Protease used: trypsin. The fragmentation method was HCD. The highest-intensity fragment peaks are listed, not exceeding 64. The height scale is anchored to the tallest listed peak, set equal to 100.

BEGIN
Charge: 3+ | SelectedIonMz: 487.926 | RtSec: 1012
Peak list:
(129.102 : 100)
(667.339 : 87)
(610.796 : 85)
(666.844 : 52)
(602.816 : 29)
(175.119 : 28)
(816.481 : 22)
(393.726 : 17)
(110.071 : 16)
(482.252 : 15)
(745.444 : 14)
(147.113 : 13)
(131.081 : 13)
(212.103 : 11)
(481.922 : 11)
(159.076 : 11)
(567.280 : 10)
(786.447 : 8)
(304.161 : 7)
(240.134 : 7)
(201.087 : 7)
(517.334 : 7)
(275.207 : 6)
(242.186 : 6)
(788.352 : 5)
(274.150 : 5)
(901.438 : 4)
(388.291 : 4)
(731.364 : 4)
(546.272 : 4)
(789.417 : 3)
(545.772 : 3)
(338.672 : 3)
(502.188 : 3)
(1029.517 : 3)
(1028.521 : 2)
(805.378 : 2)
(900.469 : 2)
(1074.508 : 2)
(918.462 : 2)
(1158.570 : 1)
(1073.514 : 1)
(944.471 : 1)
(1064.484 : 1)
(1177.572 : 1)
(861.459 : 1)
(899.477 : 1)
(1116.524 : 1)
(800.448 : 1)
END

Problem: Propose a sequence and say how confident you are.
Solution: KLSSQLEEERSR
How sure: confident, 99%
Runners-up: none found

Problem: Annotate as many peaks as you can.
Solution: y1 (175.119), y4 2+ (274.150), y5 2+ (338.672), y6 (805.378), y7 (918.462), y9 2+ (567.280), y10 2+ (610.796), y11 2+ (667.339), b2 (242.186), y6-NH3 (788.352), y7-NH3 (901.438), y9-NH3 (1116.524), parent-H2O 3+ (481.922), parent-NH3 3+ (482.252)

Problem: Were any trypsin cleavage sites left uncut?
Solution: After K1 and R10; 2 in total.

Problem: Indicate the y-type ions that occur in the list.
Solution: y1, y4, y5, y6, y7, y9, y10 and y11.